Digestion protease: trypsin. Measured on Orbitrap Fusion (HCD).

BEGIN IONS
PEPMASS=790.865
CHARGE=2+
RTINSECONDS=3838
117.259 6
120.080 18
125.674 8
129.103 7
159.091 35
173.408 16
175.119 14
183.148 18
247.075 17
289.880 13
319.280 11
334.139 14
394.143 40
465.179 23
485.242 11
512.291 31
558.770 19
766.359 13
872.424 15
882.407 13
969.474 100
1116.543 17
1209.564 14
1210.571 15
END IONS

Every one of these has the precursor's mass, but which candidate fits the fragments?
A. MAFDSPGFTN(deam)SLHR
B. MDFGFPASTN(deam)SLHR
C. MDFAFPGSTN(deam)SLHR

MDFAFPGSTN(deam)SLHR (C). Matched b and y ions: 5 for A, 4 for B and 10 for C.

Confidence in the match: 0.95
Annotated peaks: 175.119 is y1, 512.291 is y4, 872.424 is y8, 969.474 is y9, 485.242 is y9^2, 1116.543 is y10, 558.770 is y10^2, 247.075 is b2, 394.143 is b3, 465.179 is b4, 334.139 is internal-DFA, 120.080 is immonium F